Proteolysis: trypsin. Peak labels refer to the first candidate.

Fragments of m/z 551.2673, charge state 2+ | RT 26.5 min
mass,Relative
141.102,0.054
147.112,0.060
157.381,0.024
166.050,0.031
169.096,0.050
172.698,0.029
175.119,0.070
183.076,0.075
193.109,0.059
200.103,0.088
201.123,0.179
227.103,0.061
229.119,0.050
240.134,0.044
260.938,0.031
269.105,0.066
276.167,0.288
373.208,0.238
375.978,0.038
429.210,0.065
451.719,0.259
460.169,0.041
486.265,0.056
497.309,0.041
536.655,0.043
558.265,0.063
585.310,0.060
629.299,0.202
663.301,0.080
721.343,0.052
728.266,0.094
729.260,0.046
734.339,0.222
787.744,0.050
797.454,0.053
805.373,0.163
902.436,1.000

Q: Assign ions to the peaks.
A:
175.119	y1 +R
276.167	y2 +T
663.301	y6
734.339	y7 +A
805.373	y8 +A
902.436	y9 +P
451.719	y9 2+
200.103	b2 +AQ
183.076	b2-NH3
141.102	int(PA-CO)
169.096	int(PA)
240.134	int(PAA)

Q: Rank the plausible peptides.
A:
* AQPAANASDTR: 99%

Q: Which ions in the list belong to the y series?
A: y1, y2, y6, y7, y8 and y9.

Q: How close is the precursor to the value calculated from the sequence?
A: Theoretical m/z 551.2678; mass error -0.9 ppm.